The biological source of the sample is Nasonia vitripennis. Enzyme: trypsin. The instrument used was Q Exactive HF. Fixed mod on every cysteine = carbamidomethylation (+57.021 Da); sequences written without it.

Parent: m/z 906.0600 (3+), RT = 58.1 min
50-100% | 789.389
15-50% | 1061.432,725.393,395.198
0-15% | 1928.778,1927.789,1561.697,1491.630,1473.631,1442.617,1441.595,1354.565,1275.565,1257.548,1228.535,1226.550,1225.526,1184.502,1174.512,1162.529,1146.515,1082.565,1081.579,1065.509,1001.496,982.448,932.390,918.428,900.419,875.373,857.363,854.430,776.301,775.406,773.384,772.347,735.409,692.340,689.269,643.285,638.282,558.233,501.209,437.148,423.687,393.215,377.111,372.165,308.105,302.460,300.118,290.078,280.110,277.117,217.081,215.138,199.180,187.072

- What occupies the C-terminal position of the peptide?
  Lysine, K.

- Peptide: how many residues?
  It contains 24 residues.

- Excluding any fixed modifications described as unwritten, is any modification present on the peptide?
  Yes - oxidation on M22.

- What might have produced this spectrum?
  AYHEGMSVGEITSECFEPGNQM[Oxidation]VK [very high]

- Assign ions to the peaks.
  789.389 = y7 | 1061.432 = b10 | 725.393 = y7-CH4SO | 395.198 = y7++ | 1174.512 = b11 | 1225.526 = y10 | 1065.509 = y9 | 918.428 = y8 | 857.363 = b8-H2O | 1491.630 = b14 | 1275.565 = b12 | 689.269 = b6 | 875.373 = b8 | 1257.548 = b12-H2O | 932.390 = b9 | 900.419 = y8-H2O | 437.148 = int(ECF) | 692.340 = y6 | 377.111 = int(SEC) | 393.215 = y3 | 501.209 = b4 | 776.301 = b7 | 638.282 = b12++ | 1001.496 = y9-CH4SO | 1441.595 = y12 | 643.285 = int(PGNQM[Oxidation]V) | 1146.515 = a11 | 1927.789 = b17 | 277.117 = int(FE) | 1473.631 = b14-H2O | 558.233 = b5 | 187.072 = int(EG) | 280.110 = int(CF-CO) | 1354.565 = y11 | 854.430 = y8-CH4SO | 308.105 = int(CF) | 215.138 = int(IT) | 290.078 = int(EC) | 217.081 = int(SE) | 372.165 = b3

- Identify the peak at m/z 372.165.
  That's b3 at m/z 372.165, in other words the first 3 residues (AYH), charge 1+.